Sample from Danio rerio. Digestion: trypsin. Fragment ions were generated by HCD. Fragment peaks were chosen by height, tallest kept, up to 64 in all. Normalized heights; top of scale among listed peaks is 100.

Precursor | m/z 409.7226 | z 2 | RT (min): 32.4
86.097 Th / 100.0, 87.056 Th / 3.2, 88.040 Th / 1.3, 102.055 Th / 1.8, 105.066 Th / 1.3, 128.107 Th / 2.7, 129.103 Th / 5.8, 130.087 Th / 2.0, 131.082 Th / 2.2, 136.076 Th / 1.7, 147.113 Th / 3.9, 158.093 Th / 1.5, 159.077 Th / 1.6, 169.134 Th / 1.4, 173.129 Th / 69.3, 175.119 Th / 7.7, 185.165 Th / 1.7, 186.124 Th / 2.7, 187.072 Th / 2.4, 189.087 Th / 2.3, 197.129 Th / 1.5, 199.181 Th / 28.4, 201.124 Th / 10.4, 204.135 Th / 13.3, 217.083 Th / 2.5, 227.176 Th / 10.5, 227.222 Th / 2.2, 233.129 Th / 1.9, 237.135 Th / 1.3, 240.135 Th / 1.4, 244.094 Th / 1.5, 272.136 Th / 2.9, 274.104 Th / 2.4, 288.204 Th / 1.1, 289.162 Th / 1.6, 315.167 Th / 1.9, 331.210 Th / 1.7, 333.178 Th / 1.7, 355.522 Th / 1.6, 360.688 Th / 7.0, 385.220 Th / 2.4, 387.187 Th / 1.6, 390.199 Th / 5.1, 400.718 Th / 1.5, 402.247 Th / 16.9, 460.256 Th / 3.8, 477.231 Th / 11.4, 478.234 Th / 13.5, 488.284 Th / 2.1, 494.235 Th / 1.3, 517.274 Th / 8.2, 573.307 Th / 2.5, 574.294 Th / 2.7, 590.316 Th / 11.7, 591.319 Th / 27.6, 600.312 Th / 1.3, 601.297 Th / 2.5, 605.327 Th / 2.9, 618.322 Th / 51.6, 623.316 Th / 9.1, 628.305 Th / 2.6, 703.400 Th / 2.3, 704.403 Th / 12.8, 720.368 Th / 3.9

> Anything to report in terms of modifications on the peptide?
No, nothing to report.

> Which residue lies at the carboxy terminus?
R, that is, arginine.

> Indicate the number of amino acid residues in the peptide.
Length: 7 residues.

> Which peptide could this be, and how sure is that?
SITDLNR, confident

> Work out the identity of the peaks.
ion	m/z
immonium L/I	86.097
a2	173.129
y5	618.322
y3	402.247
b2	201.124
y4	517.274
y1	175.119
immonium N	87.056
y2-NH3	272.136
internal TD	217.083
y5-NH3	601.297
y3-NH3	385.220
internal TD-CO	189.087
y2	289.162
parent-H2O^2	400.718
y1-NH3	158.093
y5-H2O	600.312
immonium D	88.040

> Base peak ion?
m/z 86.097 is identified as immonium L/I, representing the immonium ion of leucine or isoleucine.

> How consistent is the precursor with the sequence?
The theoretical m/z is 409.7220, which gives an error of +1.5 ppm.